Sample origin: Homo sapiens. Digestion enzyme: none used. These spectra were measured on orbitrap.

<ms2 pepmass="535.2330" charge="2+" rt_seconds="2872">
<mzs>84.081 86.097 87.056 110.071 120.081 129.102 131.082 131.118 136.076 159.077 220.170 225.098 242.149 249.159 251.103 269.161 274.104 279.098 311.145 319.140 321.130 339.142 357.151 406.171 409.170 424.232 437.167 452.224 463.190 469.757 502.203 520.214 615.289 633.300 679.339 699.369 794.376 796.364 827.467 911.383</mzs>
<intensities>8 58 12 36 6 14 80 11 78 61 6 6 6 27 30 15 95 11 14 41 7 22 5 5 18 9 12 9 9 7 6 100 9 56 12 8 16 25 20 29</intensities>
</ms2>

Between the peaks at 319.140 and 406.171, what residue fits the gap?
The gap amounts to 87.031; the matching residue is serine (S) at residue mass 87.032.

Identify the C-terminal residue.
Tyrosine (Y)

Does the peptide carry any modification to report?
No, none to report.

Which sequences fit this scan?
#1 SADYIGGSHY (0.99)

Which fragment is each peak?
86.097 imm(L/I) | 110.071 imm(H) | 131.082 a2 | 136.076 imm(Y) | 159.077 b2 | 225.098 int SH | 251.103 int DY-CO | 274.104 b3 | 279.098 int DY | 319.140 y2 | 339.142 int GGSH | 406.171 y3 | 409.170 a4 | 437.167 b4 | 463.190 y4 | 502.203 y5-H2O | 520.214 y5 | 615.289 y6-H2O | 633.300 y6 | 796.364 y7 | 911.383 y8

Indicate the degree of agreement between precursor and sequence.
Error in ppm: +0.2 (calculated m/z 535.2329).

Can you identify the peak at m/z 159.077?
m/z 159.077 = b2; the first 2 residues (SA), charge 1+.

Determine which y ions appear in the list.
y2, y3, y4, y5, y6, y7 and y8.